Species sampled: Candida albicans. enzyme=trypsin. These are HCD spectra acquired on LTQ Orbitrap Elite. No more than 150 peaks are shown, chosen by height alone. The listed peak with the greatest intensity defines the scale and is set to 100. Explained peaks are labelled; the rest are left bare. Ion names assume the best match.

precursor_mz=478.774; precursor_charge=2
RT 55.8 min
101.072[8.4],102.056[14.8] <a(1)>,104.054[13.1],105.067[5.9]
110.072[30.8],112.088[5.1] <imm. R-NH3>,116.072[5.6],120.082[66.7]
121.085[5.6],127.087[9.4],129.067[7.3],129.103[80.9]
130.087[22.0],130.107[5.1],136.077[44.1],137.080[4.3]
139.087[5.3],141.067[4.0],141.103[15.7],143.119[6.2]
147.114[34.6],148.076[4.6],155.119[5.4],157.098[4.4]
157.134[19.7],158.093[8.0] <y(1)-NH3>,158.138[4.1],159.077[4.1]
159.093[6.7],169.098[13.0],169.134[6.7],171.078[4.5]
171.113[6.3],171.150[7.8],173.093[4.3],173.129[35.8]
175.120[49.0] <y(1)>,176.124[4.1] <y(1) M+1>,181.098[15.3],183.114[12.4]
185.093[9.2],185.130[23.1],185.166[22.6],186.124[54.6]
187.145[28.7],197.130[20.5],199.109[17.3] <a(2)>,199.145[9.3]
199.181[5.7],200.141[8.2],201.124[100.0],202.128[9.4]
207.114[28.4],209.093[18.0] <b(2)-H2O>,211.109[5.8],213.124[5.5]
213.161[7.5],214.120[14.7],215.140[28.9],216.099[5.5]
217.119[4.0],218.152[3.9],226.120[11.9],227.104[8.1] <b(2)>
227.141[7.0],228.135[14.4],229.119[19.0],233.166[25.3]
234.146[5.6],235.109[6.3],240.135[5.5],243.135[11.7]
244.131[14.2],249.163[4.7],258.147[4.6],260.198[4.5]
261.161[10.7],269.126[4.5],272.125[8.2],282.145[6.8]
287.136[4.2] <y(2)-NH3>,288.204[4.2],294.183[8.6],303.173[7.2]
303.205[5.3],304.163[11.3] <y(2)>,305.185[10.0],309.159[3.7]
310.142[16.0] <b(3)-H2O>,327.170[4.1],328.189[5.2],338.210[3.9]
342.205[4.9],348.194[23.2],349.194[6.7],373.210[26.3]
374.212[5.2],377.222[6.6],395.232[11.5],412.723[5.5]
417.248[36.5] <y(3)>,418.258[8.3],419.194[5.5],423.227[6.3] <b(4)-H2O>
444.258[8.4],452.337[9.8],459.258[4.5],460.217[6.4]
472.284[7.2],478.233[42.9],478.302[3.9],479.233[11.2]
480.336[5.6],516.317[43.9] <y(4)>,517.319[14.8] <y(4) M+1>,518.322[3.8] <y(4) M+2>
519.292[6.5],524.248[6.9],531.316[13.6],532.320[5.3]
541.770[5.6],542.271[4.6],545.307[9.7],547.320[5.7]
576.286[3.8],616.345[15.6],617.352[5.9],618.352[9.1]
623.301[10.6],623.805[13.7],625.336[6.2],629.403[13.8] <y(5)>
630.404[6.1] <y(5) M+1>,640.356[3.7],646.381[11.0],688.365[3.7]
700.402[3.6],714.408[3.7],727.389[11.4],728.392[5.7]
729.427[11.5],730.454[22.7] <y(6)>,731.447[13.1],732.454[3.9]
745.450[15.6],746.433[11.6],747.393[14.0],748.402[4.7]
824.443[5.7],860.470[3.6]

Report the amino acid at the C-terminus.
R = arginine.

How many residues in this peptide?
The peptide has 8 residues.

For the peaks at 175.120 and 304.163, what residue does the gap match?
Between the peaks lies a gap of 129.043, matching glutamate (E), for which the residue mass is 129.043.

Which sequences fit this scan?
EPTLVIER [strong, 90%]